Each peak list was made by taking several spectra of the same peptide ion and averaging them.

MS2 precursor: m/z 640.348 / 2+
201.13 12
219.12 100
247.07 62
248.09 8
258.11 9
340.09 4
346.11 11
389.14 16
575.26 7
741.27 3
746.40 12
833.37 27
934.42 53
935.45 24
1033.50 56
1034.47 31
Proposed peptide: FVVTSNGSVLEK (prob. 99%)
Modifications: none; Elemental formula: C57H94N14O19; Matched intensity: 94%; Stretches of unproven order: F1-V2, N6-G7, S8-V9, L10-K12
Peak annotations: 389.14: y3 | 575.26: y5 | 746.40: y7 | 833.37: y8 | 934.42: y9 | 1033.50: y10 | 247.07: b2 | 346.11: b3 | 258.11: y2-H2O | 219.12: a2 | 935.45: y9 13C | 1034.47: y10 13C

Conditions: The sample originates from Zea mays. The fragments were produced by HCD. Fragment m/z values are accurate only to about 0.5.